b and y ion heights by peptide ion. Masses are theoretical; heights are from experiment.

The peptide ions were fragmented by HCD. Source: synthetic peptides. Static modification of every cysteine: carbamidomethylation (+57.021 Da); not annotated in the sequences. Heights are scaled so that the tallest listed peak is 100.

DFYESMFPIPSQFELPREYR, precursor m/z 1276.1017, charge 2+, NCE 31
175.1190 30 y1
263.1026 14 b2
338.1823 72 y2
426.1660 17 b3
467.2249 8 y3
555.2086 14 b4
642.2406 22 b5
711.3622 30 y11(2+)
720.3787 19 y5
773.2811 16 b6
816.4307 48 y13(2+)
833.4628 33 y6
889.9648 22 y14(2+)
920.3495 19 b7
955.4851 9 y15(2+)
999.0011 50 y16(2+)
1017.4022 3 b8
1063.5225 3 y17(2+)
1109.5739 3 y8
1130.4863 5 b9
1145.0541 3 y18(2+)
1218.5883 100 y19(2+)
1421.7172 17 y11
1631.8540 9 y13

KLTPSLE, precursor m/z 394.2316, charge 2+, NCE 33
148.0604 100 y1
242.1863 15 b2
261.1445 17 y2
343.2340 29 b3
348.1765 2 y3
440.2867 3 b4
445.2293 9 y4
527.3188 29 b5
640.4028 8 b6

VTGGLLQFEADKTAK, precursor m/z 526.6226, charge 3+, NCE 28
147.1128 3 y1
201.1234 19 b2
218.1499 2 y2
319.1976 2 y3
428.2504 1 b5
447.2926 4 y4
455.2375 2 y8(2+)
519.2667 4 y9(2+)
562.3195 2 y5
575.8088 10 y10(2+)
632.3508 4 y11(2+)
633.3566 6 y6
660.8615 7 y12(2+)
680.8590 3 b13(2+)
689.3723 100 y13(2+)
739.8961 75 y14(2+)
762.3992 8 y7
909.4677 16 y8
1037.5262 10 y9
1150.6102 3 y10

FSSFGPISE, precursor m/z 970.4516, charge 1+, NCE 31
148.0604 3 y1
235.0925 24 y2
322.1397 5 b3
348.1765 7 y3
445.2293 100 y4
502.2508 73 y5
623.2824 4 b6
649.3192 14 y6
736.3512 11 y7
823.3832 4 y8

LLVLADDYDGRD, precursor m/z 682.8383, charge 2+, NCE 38
227.1754 100 b2
326.2438 13 b3
347.1674 5 y3
625.2576 4 y5
626.2962 9 y11(2+)
740.2845 4 y6
855.3115 3 y7
926.3486 41 y8
1039.4327 39 y9
1138.5011 24 y10
1251.5852 3 y11

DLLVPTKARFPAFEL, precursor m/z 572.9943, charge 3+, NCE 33
132.1019 63 y1
229.1183 91 b2
261.1445 4 y2
342.2024 100 b3
408.2129 1 y3
441.2708 11 b4
539.8058 3 y9(2+)
576.3028 3 y5
590.3297 3 y10(2+)
638.8561 51 y11(2+)
639.3712 33 b6
655.3850 13 b12(2+)
688.3903 11 y12(2+)
728.9192 6 b13(2+)
744.9323 6 y13(2+)
793.4405 9 b14(2+)
950.5094 3 y8
1078.6044 3 y9
1179.6521 3 y10
1276.7048 4 y11

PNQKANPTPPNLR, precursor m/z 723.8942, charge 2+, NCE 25
212.1030 16 b2
340.1616 16 b3
468.2565 21 b4
499.2987 11 y4
539.2936 20 b5
596.3515 81 y5
618.3464 18 y11(2+)
653.3365 57 b6
675.3679 26 y12(2+)
697.3992 18 y6
794.4519 100 y7
851.4370 34 b8
908.4948 52 y8
979.5320 63 y9
1107.6270 20 y10

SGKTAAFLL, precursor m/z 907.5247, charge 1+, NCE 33
145.0608 1 b2
245.1860 6 y2
273.1557 30 b3
374.2034 43 b4
392.2544 1 y3
445.2405 54 b5
516.2776 100 b6
663.3461 98 b7
763.4713 5 y7
776.4301 72 b8
820.4927 2 y8

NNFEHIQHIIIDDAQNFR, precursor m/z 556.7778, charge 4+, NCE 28
175.1190 12 y1
218.6188 2 y3(2+)
229.0931 8 b2
282.6481 7 y4(2+)
318.1666 3 y5(2+)
322.1874 23 y2
376.1616 3 b3
436.2303 93 y3
510.7359 26 b8(2+)
530.5951 6 b13(3+)
546.2776 4 y9(2+)
554.2741 3 b14(3+)
564.2889 69 y4
567.2780 47 b9(2+)
623.8200 45 b10(2+)
635.3260 8 y5
680.3621 16 b11(2+)
737.8755 13 b12(2+)
750.3529 5 y6
755.3471 3 b6
795.3890 100 b13(2+)
830.9075 20 b14(2+)
865.3799 7 y7
883.4057 5 b7
894.9368 2 b15(2+)
978.4639 5 y8
1020.4646 6 b8
1133.5487 5 b9
1246.6327 2 b10

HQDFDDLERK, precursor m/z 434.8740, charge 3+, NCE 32
147.1128 7 y1
152.1106 10 y2(2+)
266.1248 46 b2
273.1739 45 y4(2+)
303.2139 29 y2
330.6874 18 y5(2+)
381.1517 82 b3
388.2009 6 y6(2+)
432.2565 100 y3
461.7351 8 y7(2+)
519.2485 3 y8(2+)
528.2201 38 b4
545.3406 51 y4
578.7545 1 b9(2+)
583.2778 1 y9(2+)
643.2471 32 b5
660.3675 44 y5
758.2740 40 b6
775.3945 26 y6
871.3581 1 b7
922.4629 5 y7
1037.4899 3 y8